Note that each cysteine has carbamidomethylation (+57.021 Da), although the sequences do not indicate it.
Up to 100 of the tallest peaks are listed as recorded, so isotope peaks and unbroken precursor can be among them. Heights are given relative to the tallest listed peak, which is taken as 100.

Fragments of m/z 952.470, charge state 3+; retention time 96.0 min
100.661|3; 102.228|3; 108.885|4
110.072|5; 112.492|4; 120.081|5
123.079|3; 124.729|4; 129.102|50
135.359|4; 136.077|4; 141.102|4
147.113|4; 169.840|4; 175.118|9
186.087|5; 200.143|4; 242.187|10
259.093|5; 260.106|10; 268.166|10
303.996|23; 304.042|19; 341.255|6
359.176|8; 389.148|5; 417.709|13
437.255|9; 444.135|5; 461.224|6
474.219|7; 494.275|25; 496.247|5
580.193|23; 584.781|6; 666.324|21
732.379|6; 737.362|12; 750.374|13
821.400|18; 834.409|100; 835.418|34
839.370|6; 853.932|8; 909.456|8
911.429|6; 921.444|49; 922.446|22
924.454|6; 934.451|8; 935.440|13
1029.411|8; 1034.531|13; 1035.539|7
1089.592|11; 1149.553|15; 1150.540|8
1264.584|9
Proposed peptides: {"IKVCVFKVDGETNTDDLSPAGDAFTR": 0.90}
PTMs: only the fixed ones; Calculated monoisotopic mass: 2854.3807 Da; Backbone bonds with an ion: 12 of 25; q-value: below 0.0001; Protein's organism: Helicobacter cinaedi; Precursor neutral mass: 2854.388 Da
What each peak is:
y(1)+ 175.118
y(4)+ 494.275
y(6)+ 666.324
y(7)+ 737.362
y(8)+ 834.409
y(8)++ 417.709
y(9)+ 921.444
y(9)++ 461.224
y(10)+ 1034.531
y(11)+ 1149.553
y(12)+ 1264.584
b(2)+ 242.187
b(3)+ 341.255
b(9)+ 1089.592
b(15)++ 853.932
b(16)++ 911.429
internal-VC 260.106
internal-VCV 359.176
imm F 120.081
y(8)+ 13C 835.418
y(9)+ 13C 922.446
y(10)+ 13C 1035.539

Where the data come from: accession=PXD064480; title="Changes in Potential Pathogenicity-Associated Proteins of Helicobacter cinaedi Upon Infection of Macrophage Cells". Taxon: Helicobacter cinaedi CCUG 18818 = ATCC BAA-847. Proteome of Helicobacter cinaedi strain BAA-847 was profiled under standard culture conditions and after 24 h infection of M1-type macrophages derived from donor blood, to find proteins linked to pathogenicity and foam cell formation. Sample details: strain: ATCC BAA-847. Protease used: trypsin. MS instrument: Q Exactive HF.